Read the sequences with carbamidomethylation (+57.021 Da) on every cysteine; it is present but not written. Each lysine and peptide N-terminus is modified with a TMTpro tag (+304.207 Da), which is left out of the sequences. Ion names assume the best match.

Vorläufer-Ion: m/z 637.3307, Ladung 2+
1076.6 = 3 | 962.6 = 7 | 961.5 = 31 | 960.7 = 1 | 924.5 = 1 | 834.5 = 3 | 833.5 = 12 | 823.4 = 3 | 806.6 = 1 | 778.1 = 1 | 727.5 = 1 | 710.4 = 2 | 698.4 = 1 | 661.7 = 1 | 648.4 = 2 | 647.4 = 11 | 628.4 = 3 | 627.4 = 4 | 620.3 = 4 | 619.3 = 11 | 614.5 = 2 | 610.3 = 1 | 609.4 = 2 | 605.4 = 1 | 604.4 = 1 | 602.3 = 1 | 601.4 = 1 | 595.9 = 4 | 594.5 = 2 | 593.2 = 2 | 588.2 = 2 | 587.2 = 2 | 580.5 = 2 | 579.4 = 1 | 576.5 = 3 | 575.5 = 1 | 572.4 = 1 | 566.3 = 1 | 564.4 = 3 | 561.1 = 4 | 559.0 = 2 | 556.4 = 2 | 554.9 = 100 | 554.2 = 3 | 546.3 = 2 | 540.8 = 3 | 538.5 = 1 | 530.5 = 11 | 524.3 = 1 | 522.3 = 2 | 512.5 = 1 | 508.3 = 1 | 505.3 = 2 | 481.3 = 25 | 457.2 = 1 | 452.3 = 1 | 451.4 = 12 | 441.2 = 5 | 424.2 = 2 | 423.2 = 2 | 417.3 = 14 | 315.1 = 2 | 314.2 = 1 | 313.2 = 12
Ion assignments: b6 at 961.5, b5 at 833.5, y2 at 313.2, b4 at 647.4, b6 iso1 at 962.6, y3 at 441.2, y4 at 627.4, b3 at 576.5, b5 iso1 at 834.5, y4-H2O at 609.4, b4 iso1 at 648.4
Likeliest peptide: AEAAWQFF [very high]
PTMs: only the fixed ones
Formula: C56[13C]7H85N11[15N]2O15
Error: +0.4 ppm
Bond coverage: 4 of 7
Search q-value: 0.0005
Precursor neutral mass: 1272.647 Da

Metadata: The sample is from Homo sapiens. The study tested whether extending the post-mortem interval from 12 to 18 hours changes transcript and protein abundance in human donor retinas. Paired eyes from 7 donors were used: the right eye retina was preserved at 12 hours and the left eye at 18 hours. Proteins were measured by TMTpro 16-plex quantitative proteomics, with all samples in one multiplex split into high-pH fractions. Digestion enzyme: trypsin. The instrument in this experiment was Orbitrap Eclipse; ions were fragmented by CID. Fragments were measured at unit resolution, so match them within 0.5 m/z.